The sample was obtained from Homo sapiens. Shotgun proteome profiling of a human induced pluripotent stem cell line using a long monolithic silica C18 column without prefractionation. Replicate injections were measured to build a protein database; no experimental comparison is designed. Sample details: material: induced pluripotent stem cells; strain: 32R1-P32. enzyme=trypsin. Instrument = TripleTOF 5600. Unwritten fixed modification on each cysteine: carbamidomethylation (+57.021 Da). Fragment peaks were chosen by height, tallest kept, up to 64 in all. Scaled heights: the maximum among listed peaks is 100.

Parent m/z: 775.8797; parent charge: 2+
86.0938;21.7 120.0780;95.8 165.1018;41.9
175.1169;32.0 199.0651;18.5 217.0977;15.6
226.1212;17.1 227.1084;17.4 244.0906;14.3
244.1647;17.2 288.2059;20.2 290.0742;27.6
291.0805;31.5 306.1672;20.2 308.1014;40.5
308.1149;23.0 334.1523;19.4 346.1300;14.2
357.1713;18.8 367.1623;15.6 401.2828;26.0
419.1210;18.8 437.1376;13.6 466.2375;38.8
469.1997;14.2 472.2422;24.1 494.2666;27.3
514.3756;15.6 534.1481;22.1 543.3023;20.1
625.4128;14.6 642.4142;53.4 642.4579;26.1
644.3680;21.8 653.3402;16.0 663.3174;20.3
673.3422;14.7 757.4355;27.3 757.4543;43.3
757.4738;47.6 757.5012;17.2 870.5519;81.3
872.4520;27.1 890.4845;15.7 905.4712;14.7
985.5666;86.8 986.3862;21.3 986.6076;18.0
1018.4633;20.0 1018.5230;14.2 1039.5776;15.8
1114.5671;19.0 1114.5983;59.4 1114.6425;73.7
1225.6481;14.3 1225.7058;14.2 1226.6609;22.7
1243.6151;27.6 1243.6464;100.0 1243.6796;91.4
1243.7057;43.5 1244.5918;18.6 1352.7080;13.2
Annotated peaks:
immonium L/I 86.0938
immonium F 120.0780
y1 175.1169
y2 288.2059
b2 308.1014
y3 401.2828
int(CEE) 419.1210
y4 514.3756
int(CEED) 534.1481
y5-NH3 625.4128
y6 757.4543
y7 870.5519
y8 985.5666
y9 1114.5983
y10-H2O 1225.6481
y10 1243.6464
Proposed peptides: {"FCEEDIDQILLR": "99%"}
Molecular formula: C67H107N17O23S
Theoretical neutral mass: 1549.7446 Da
Precursor mass error: +0.1 ppm
Backbone bonds with an ion: 9 of 11
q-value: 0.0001
Measured neutral mass: 1549.745 Da